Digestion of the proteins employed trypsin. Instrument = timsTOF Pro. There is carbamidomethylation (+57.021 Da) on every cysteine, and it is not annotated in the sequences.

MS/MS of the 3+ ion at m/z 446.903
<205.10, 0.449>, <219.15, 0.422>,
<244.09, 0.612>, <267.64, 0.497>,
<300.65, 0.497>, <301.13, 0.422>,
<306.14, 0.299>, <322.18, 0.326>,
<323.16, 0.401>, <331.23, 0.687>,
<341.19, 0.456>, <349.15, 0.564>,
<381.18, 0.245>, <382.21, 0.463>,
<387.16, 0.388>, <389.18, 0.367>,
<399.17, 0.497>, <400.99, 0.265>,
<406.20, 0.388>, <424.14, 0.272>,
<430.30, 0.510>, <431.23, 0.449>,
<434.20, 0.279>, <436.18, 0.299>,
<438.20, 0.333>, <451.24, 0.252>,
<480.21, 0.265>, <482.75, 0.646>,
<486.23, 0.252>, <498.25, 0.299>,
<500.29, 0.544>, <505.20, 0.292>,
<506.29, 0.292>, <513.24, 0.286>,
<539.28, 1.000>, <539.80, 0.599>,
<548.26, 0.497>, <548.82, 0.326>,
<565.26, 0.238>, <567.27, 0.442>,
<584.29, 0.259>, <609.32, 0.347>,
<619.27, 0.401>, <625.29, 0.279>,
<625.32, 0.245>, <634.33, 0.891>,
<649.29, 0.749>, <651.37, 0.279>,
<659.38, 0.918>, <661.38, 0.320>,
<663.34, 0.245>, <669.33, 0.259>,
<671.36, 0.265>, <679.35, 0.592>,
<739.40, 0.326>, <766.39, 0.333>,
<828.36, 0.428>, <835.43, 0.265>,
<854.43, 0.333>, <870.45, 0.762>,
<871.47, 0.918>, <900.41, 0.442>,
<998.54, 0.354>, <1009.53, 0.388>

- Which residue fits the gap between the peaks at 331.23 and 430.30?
  The residue matching the gap of 99.07 is valine (V), residue mass 99.07.

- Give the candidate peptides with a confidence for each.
  ENPKNPNDVLAK [98%]

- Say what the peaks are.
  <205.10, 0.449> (?), <219.15, 0.422> (?),
<244.09, 0.612> (b2), <267.64, 0.497> (?),
<300.65, 0.497> (?), <301.13, 0.422> (?),
<306.14, 0.299> (?), <322.18, 0.326> (?),
<323.16, 0.401> (?), <331.23, 0.687> (y3),
<341.19, 0.456> (?), <349.15, 0.564> (?),
<381.18, 0.245> (?), <382.21, 0.463> (?),
<387.16, 0.388> (?), <389.18, 0.367> (b7-NH3++),
<399.17, 0.497> (?), <400.99, 0.265> (?),
<406.20, 0.388> (?), <424.14, 0.272> (?),
<430.30, 0.510> (y4), <431.23, 0.449> (?),
<434.20, 0.279> (?), <436.18, 0.299> (?),
<438.20, 0.333> (?), <451.24, 0.252> (?),
<480.21, 0.265> (?), <482.75, 0.646> (?),
<486.23, 0.252> (?), <498.25, 0.299> (?),
<500.29, 0.544> (?), <505.20, 0.292> (?),
<506.29, 0.292> (?), <513.24, 0.286> (?),
<539.28, 1.000> (?), <539.80, 0.599> (y10-NH3++),
<548.26, 0.497> (?), <548.82, 0.326> (?),
<565.26, 0.238> (b5-H2O), <567.27, 0.442> (?),
<584.29, 0.259> (?), <609.32, 0.347> (?),
<619.27, 0.401> (?), <625.29, 0.279> (?),
<625.32, 0.245> (?), <634.33, 0.891> (?),
<649.29, 0.749> (?), <651.37, 0.279> (?),
<659.38, 0.918> (y6), <661.38, 0.320> (?),
<663.34, 0.245> (?), <669.33, 0.259> (?),
<671.36, 0.265> (?), <679.35, 0.592> (?),
<739.40, 0.326> (y7-NH3), <766.39, 0.333> (?),
<828.36, 0.428> (?), <835.43, 0.265> (?),
<854.43, 0.333> (?), <870.45, 0.762> (y8),
<871.47, 0.918> (?), <900.41, 0.442> (?),
<998.54, 0.354> (y9), <1009.53, 0.388> (?)

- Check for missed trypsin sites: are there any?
  1 left uncut: after K4.